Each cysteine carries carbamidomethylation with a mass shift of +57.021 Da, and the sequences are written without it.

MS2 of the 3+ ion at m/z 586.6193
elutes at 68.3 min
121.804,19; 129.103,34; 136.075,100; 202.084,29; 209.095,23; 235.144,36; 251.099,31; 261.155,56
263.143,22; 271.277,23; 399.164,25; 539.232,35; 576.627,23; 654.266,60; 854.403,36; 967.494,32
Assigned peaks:
- 261.155: y2 +NK
- 654.266: y5 +DYD
- 854.403: y7 +SI
- 263.143: b2 +VY
- 129.103: y1-H2O
- 235.144: a2
- 202.084: internal NS
- 136.075: immonium Y
Leading candidate: VYMNSPVLSIDYDNK [90%]
Formula: C78H120N18O26S | Intensity explained: 64% | Precursor neutral mass: 1756.836 Da

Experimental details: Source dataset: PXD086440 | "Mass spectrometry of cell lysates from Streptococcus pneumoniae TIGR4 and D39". The study covers Streptococcus pneumoniae TIGR4 and Streptococcus pneumoniae D39. The sample: strain: D39; genotype: wild type; material: cell lysate; extract: size-exclusion fractions 4-5, >10 kDa, SDS-PAGE band. enzyme=trypsin. Measured on Q Exactive HF.